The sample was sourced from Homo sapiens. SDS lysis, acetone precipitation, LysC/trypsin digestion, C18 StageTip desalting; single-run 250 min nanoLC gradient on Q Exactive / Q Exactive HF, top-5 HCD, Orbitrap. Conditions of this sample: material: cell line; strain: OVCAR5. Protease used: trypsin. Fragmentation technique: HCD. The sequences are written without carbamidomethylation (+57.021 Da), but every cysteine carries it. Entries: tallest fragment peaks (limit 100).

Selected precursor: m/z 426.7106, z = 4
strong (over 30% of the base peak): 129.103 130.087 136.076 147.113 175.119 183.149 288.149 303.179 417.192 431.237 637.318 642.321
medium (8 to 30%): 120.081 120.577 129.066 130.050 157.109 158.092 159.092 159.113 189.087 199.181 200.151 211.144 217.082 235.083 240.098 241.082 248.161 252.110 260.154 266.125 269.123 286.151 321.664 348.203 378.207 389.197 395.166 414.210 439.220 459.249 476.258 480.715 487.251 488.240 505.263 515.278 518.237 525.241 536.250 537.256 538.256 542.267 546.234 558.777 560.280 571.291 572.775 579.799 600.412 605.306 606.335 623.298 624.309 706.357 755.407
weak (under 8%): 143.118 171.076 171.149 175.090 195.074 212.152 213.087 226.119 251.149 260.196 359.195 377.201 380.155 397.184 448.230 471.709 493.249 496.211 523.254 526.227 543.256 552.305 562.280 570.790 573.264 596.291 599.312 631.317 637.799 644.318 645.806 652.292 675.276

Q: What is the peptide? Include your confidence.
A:
1) RMEEEERLAEQQR - 0.99

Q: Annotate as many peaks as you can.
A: 157.11 = y1-18 | 158.09 = y1-17 | 175.12 = y1 | 260.15 = a2 | 286.15 = y2-17 | 288.15 = b2 | 303.18 = y2 | 389.20 = a3 | 414.21 = y3-17 | 417.19 = b3 | 431.24 = y3 | 471.71 = b7-18^2 | 480.72 = b7^2 | 515.28 = y8^2 | 518.24 = a4 | 537.26 = b8^2 | 542.27 = y4-18 | 543.26 = y4-17 | 546.23 = b4 | 560.28 = y4 | 570.79 = y9-18^2 | 572.78 = b9^2 | 579.80 = y9^2 | 631.32 = y5 | 644.32 = y10^2 | 675.28 = b5